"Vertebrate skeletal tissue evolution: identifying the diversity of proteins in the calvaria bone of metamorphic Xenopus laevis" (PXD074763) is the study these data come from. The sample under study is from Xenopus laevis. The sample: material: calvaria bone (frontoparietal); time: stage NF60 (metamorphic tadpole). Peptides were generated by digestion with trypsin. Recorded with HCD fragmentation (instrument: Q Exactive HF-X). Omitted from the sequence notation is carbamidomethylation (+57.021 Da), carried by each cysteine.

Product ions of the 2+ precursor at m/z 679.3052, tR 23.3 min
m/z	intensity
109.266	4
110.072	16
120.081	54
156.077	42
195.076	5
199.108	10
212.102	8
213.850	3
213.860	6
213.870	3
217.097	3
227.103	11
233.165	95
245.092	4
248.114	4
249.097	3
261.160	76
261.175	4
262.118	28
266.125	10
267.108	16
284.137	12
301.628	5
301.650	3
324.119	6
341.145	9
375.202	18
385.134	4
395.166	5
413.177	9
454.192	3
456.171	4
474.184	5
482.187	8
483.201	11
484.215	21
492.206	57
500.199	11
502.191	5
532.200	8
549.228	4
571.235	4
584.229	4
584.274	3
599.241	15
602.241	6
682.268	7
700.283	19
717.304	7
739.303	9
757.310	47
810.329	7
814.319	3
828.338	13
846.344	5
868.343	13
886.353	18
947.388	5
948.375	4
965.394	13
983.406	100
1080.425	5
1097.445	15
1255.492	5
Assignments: [(156.077, "y1"), (284.137, "y2"), (413.177, "y3"), (484.215, "y4"), (599.241, "y5"), (700.283, "y6"), (757.310, "y7"), (886.353, "y8"), (983.406, "y9"), (492.206, "y9++"), (1097.445, "y10"), (549.228, "y10++"), (261.160, "b2"), (375.202, "b3"), (266.125, "y2-H2O"), (267.108, "y2-NH3"), (395.166, "y3-H2O"), (739.303, "y7-H2O"), (868.343, "y8-H2O"), (965.394, "y9-H2O"), (483.201, "y9-H2O++"), (1080.425, "y10-NH3"), (584.274, "b5-NH3"), (233.165, "a2"), (199.108, "int(PE-CO)"), (212.102, "int(NP)"), (227.103, "int(PE)"), (262.118, "int(FN)"), (341.145, "int(NPE)"), (500.199, "int(PEGTD)"), (571.235, "int(PEGTDA)"), (110.072, "Imm-H"), (120.081, "Imm-F")]
Candidate: IFNPEGTDAEQH [99%]
Molecular formula: C58H84N16O22 | Theoretical neutral mass: 1356.5946 Da | Precursor error: +0.9 ppm | Explained intensity: 83% | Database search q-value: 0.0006 | Source protein: Fetuin-B (fetub.L, A0A1L8GA27) | Peptide ends: one end was not made by the enzyme | Stretches of unproven order: I1-F2